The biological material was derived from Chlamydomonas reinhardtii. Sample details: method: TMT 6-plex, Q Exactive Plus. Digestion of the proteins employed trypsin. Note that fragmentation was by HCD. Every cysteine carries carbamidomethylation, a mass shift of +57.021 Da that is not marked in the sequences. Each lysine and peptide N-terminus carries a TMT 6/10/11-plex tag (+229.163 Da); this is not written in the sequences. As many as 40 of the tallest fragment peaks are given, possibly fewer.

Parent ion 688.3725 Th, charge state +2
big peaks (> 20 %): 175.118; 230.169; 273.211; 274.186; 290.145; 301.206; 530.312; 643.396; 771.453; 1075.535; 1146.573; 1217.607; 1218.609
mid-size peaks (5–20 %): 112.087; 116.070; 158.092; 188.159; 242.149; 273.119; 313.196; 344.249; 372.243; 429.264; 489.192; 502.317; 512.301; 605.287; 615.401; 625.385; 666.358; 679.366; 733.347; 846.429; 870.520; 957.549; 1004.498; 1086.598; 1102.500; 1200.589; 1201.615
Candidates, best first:
1) AAGTIQVSEDR 99%
Modifications: only the fixed ones | Calculated mass: 1374.7306 Da | Precursor mass error: -0.1 ppm | Explained intensity: 80% | Bonds covered: 10 of 10 | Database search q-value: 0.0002 | Species: Chlamydomonas reinhardtii | Order not shown by the fragments: none
Fragment ions:
112.09,R-NH3 immonium
158.09,y1-NH3
175.12,y1
230.17,whole tag
242.15,int. IQ
273.12,y2-NH3
273.21,a1
290.15,y2
301.21,b1
344.25,a2
372.24,b2
429.26,b3
489.19,y4-NH3
502.32,a4
512.30,b4-H2O
530.31,b4
605.29,y5
615.40,a5
625.39,b5-H2O
643.40,b5
679.37,precursor-H2O^2
733.35,y6
771.45,b6
846.43,y7
870.52,b7
957.55,b8
1004.50,y9
1075.54,y10
1086.60,b9
1201.62,b10